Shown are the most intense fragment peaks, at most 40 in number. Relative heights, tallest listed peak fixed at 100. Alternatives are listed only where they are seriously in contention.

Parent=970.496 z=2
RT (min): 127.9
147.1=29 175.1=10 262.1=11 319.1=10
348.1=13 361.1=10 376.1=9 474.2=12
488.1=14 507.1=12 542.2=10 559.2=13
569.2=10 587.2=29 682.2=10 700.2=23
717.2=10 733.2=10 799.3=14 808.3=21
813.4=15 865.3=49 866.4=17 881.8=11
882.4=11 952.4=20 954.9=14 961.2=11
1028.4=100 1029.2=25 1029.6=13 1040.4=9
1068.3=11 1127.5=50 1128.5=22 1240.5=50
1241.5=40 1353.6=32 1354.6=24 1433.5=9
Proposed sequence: ISDGDVILVYGC[Carbamidomethyl]SSLVSR
Match probability: 99%
PTMs: carbamidomethylation on C12
Monoisotopic mass: 1938.9721 Da
Bonds covered: 11 of 17
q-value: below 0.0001
From protein: Translation initiation factor eIF2B subunit delta (Eif2b4, Q61749)
Species: Mus musculus
Observed mass: 1938.977 Da
Residues whose order the peaks leave open: I1-D5, C12-S14
Labelled peaks:
y1	175.1
y2	262.1
y3	361.1
y4	474.2
y7	808.3
y8	865.3
y9	1028.4
y10	1127.5
y11	1240.5
y12	1353.6
b5	488.1
b6	587.2
b7	700.2
b8	813.4
b6-H2O	569.2
b7-H2O	682.2
a6	559.2
parent-H2O++	961.2
y8 isotope	866.4
y10 isotope	1128.5
y11 isotope	1241.5
y12 isotope	1354.6

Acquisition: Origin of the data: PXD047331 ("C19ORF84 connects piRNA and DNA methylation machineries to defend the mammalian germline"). Sample: Mus musculus. The proteins were cleaved with trypsin. Peptides were fragmented with HCD and the spectra were recorded on Orbitrap Fusion Lumos. The fragment scans are low resolution (about ±0.5 m/z).